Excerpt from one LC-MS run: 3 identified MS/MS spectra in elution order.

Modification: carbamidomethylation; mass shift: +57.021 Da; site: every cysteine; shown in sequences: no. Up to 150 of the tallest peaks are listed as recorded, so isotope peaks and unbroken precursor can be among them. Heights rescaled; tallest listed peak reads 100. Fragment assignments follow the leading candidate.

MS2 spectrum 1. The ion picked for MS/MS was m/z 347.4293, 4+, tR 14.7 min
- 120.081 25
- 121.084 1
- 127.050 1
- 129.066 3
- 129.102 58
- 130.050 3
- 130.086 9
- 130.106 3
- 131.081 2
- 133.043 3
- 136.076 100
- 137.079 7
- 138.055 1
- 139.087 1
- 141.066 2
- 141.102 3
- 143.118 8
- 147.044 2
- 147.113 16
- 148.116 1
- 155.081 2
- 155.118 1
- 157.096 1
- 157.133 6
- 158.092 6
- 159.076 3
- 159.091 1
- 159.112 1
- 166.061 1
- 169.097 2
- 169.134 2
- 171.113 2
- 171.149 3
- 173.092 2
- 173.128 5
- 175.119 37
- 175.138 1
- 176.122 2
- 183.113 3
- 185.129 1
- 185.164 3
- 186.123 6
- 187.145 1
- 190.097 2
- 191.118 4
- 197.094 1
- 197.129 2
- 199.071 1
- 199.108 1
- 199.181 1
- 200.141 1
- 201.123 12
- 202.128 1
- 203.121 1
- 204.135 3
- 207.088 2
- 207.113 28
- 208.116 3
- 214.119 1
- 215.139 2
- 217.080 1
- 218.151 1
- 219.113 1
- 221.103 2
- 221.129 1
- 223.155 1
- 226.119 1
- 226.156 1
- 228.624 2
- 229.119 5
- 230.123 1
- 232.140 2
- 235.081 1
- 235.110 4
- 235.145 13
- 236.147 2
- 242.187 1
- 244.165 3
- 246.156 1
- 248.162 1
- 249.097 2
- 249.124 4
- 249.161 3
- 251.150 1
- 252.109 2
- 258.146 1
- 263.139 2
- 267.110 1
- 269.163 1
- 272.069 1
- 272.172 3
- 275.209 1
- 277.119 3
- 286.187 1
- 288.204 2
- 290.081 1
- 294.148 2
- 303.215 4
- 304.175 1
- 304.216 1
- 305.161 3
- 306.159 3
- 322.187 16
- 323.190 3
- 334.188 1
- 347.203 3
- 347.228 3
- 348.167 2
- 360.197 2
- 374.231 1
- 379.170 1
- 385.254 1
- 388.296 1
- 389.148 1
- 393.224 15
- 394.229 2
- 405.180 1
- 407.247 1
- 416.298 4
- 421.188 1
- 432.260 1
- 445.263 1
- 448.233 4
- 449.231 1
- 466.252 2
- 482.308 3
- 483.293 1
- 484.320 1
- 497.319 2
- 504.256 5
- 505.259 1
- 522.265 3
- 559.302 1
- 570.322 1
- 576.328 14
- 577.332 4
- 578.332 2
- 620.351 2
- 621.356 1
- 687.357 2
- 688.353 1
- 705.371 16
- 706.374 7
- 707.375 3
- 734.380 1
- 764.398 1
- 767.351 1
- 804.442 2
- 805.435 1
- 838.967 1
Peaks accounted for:
175.119	y1 +R
322.187	y2 +F
393.224	y3 +A
522.265	y4 +E
767.351	y6 +NM
159.076	b2 +TG
483.293	b5 +KPV
620.351	b6 +H
158.092	y1-NH3
304.175	y2-H2O
305.161	y2-NH3
504.256	y4-H2O
141.066	b2-H2O
269.163	b3-H2O
131.081	a2
334.188	int(PVH)
448.233	int(PVHN)
120.081	imm(F)
121.084	imm(F) isotope
176.122	y1 isotope
323.190	y2 isotope
394.229	y3 isotope
505.259	y4-H2O isotope
621.356	b6 isotope
Best match: TGKPVHNMEAFR 99%
Mods: none
Chemical formula: C60H95N19O17S
Calculated monoisotopic mass: 1385.6874 Da
Mass error: +0.5 ppm
Bond coverage: 7 of 11

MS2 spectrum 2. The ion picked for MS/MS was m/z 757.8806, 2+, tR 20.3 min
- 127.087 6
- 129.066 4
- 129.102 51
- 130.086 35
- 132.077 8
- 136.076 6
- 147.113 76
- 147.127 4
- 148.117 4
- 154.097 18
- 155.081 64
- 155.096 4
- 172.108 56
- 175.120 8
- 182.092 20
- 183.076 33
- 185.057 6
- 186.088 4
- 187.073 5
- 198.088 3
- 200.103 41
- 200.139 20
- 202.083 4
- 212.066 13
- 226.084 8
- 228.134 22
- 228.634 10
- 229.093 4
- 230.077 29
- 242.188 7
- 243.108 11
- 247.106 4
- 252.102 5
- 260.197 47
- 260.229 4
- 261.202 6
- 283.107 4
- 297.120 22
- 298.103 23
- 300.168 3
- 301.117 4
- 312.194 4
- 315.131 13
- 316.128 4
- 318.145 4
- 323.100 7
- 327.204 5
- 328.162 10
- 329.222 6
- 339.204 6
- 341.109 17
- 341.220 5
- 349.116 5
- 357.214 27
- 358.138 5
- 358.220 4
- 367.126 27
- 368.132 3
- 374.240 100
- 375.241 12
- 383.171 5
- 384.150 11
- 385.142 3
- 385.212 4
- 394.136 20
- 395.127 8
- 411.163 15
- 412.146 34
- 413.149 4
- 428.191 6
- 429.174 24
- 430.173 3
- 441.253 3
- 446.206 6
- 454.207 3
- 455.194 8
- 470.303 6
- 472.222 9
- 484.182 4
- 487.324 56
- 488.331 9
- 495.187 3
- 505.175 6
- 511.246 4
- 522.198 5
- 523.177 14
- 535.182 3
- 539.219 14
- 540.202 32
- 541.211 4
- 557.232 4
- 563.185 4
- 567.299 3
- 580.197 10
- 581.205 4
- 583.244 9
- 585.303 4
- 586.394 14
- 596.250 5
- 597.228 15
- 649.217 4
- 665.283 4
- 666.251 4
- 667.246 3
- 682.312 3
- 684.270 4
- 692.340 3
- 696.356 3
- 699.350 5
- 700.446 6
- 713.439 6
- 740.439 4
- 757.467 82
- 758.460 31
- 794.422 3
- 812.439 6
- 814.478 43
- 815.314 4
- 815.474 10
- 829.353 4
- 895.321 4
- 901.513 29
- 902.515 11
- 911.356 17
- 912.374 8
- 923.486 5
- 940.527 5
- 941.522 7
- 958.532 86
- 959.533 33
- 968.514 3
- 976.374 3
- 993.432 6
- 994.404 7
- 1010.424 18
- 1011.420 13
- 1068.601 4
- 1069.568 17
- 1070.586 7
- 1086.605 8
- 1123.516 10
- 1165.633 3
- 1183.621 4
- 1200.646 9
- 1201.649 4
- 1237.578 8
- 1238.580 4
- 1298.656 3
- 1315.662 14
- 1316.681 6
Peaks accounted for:
147.113	y1 +K
260.197	y2 +L
374.240	y3 +N
487.324	y4 +I
586.394	y5 +V
814.478	y8 +GGN
901.513	y9 +S
958.532	y10 +G
1200.646	y12 +NQ
1315.662	y13 +D
200.103	b2 +QA
315.131	b3 +D
429.174	b4 +N
557.232	b5 +Q
129.102	y1-H2O
130.086	y1-NH3
242.188	y2-H2O
357.214	y3-NH3
470.303	y4-NH3
940.527	y10-H2O
1069.568	y11-NH3
182.092	b2-H2O
183.076	b2-NH3
297.120	b3-H2O
298.103	b3-NH3
411.163	b4-H2O
412.146	b4-NH3
539.219	b5-H2O
540.202	b5-NH3
597.228	b6-NH3
911.356	b10-H2O
1010.424	b11-H2O
1123.516	b12-H2O
172.108	a2
186.088	int(QG)
187.073	int(AD)
200.139	int(IN-CO)
202.083	int(GSG)
228.134	int(IN)
229.093	int(GGN)
230.077	int(DN)
243.108	int(NQ)
301.117	int(ADN)
316.128	int(SGGN)
327.204	int(NVI)
328.162	int(GGNV)
341.220	int(INL)
358.138	int(DNQ)
148.117	y1 isotope
261.202	y2 isotope
358.220	y3-NH3 isotope
375.241	y3 isotope
413.149	b4-NH3 isotope
488.331	y4 isotope
815.474	y8 isotope
902.515	y9 isotope
959.533	y10 isotope
1011.420	b11-H2O isotope
1201.649	y12 isotope
Best match: QADNQGSGGNVINLK 99%
Mods: none
Chemical formula: C61H103N21O24
Calculated monoisotopic mass: 1513.7485 Da
Mass error: -1.2 ppm
Bond coverage: 11 of 14

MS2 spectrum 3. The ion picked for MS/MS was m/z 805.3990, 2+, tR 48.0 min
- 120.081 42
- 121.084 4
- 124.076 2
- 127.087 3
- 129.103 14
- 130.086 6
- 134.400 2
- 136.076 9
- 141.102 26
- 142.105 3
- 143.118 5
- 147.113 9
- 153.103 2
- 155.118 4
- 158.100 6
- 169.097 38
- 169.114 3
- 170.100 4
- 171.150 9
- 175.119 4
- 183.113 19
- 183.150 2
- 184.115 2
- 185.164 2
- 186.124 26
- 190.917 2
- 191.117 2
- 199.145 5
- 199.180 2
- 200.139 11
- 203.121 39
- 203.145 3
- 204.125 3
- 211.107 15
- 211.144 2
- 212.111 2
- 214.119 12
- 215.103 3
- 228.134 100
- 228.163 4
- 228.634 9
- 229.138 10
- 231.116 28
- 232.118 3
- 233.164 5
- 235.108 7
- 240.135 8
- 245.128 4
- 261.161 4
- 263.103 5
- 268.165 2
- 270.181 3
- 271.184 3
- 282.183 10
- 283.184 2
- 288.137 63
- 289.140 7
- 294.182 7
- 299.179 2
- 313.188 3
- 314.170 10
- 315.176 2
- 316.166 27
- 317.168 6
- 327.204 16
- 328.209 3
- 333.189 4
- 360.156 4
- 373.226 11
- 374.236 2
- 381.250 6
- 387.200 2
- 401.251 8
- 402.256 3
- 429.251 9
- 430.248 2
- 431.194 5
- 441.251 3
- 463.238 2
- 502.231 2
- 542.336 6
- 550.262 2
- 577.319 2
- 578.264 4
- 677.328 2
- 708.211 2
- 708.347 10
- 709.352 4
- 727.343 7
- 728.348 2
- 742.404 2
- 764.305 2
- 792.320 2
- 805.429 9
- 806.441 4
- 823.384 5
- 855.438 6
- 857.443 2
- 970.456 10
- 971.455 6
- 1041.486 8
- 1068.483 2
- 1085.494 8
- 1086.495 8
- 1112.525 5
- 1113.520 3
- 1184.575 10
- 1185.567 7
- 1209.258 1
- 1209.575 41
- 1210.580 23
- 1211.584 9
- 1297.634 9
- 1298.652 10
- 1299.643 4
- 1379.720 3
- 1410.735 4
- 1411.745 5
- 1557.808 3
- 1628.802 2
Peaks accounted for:
175.119	y1 +R
333.189	y3 +TG
577.319	y5 +ML
708.347	y6 +M
823.384	y7 +D
970.456	y8 +F
1041.486	y9 +A
1112.525	y10 +A
1209.575	y11 +P
231.116	b2 +MV
288.137	b3 +G
315.176	y3-H2O
316.166	y3-NH3
429.251	y4-NH3
203.121	a2
240.135	int(PAA)
268.165	int(GLP)
270.181	int(VGL)
282.183	int(LPA)
387.200	int(PAAF)
502.231	int(PAAFD)
120.081	imm(F)
121.084	imm(F) isotope
204.125	a2 isotope
232.118	b2 isotope
283.184	int(LPA) isotope
289.140	b3 isotope
317.168	y3-NH3 isotope
709.352	y6 isotope
971.455	y8 isotope
1113.520	y10 isotope
1210.580	y11 isotope
1211.584	y11 2nd isotope
Best match: MVGLPAAFDMMLTGR 99%
Mods: none
Chemical formula: C70H116N18O19S3
Calculated monoisotopic mass: 1608.7826 Da
Mass error: +0.5 ppm
Bond coverage: 11 of 14

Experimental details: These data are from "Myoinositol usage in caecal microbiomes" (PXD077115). Taxonomy: Gallus gallus. The study asks how gut bacteria of laying hens use myo-inositol, using anaerobic enrichment cultures from ileal and caecal digesta of three hens grown in minimal medium without myo-inositol, with unlabelled myo-inositol or with 13C-labelled myo-inositol. Cultures were sampled over a 36 h time course for metaproteomics with protein stable-isotope probing and 13C-NMR metabolomics. Experimental condition: material: enrichment culture cell pellet from caecal digesta; treatment: 13C-labelled myo-inositol, 1 mM; dose: 1 mM; time: 8 hour incubation; medium: anaerobic minimal medium, 39 °C. Proteolysis: trypsin. Instrument: Q Exactive HF; fragmentation: HCD.